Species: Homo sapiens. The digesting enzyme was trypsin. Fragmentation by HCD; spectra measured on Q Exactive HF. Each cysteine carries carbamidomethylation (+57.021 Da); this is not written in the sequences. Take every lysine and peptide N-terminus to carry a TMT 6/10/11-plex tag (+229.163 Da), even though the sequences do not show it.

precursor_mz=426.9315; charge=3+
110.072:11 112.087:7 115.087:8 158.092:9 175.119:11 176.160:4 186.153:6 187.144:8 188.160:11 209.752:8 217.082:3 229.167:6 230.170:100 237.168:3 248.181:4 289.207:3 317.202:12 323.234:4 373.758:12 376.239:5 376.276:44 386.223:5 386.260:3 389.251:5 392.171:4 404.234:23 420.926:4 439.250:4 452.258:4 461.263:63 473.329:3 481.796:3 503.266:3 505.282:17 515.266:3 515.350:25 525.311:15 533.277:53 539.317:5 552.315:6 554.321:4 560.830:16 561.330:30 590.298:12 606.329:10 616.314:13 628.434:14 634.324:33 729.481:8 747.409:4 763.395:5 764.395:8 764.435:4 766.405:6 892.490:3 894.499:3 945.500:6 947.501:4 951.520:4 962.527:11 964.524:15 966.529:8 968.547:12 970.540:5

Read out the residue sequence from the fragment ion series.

The precursor ion at m/z 426.9315 carries charge 3+, so its neutral mass is 1277.773 Da.

From a start of one proton (1.007), the b ions read from the N-terminal end:
b1 317.202: +316.195 = S with the terminal +229.16
b2 404.234: +87.032 = S
b3 533.277: +129.043 = E
b4 634.324: +101.047 = T
b5 747.409: +113.085 = L/I
(MH+ - H2O) less the final b ion: 513.36 = a gap that may be K(+229.16) + R (this step gives no order)

That gives SSETL<513.36>; these steps do not settle the rest. Any L could be I.

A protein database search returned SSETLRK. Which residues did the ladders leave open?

The gap of 513.36 is RK[TMT6plex], calculated 513.359.
Total: 1277.771 Da calculated, 1277.773 Da from the precursor.

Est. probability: 99%
Labelled peaks:
m/z 376.276: y1 +K
m/z 323.234: y3(2+) +LR
m/z 373.758: y4(2+) +T
m/z 481.796: y6(2+) +SE
m/z 317.202: b1 +S
m/z 404.234: b2 +S
m/z 533.277: b3 +E
m/z 634.324: b4 +T
m/z 747.409: b5 +L
m/z 452.258: b6(2+) +R
m/z 515.350: y2-NH3
m/z 628.434: y3-NH3
m/z 729.481: y4-NH3
m/z 386.223: b2-H2O
m/z 515.266: b3-H2O
m/z 616.314: b4-H2O
m/z 289.207: a1
m/z 376.239: a2
m/z 505.282: a3
m/z 606.329: a4
m/z 420.926: prec-H2O(3+)
m/z 112.087: imm R-NH3
m/z 230.170: intact tag